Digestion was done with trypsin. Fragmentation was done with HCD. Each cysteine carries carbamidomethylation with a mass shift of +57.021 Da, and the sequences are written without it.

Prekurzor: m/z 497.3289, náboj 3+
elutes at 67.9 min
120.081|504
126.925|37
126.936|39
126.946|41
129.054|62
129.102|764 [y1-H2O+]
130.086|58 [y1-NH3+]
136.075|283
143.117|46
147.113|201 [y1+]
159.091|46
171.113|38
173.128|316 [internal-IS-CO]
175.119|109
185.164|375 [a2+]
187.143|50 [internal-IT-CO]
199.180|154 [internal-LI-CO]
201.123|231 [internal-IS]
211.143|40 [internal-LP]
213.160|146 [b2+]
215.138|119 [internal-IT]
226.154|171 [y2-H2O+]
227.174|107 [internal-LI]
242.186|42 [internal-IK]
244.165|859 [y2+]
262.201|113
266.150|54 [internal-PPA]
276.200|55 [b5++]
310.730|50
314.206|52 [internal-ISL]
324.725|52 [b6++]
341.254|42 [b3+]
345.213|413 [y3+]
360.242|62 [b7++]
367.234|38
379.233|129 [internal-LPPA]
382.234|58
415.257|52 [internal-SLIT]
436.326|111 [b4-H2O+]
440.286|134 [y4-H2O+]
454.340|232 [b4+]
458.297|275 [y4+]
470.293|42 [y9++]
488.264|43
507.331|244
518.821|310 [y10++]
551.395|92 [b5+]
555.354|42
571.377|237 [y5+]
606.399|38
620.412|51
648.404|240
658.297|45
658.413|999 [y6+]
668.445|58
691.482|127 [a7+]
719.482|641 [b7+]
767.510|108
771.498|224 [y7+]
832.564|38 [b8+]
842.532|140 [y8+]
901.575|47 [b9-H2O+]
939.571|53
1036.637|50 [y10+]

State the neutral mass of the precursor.
1488.965 Da. Working: subtract the proton mass 1.00728 from the m/z, then multiply by 3.

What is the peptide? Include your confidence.
VIKLPPAISLITPK
Match probability: 99%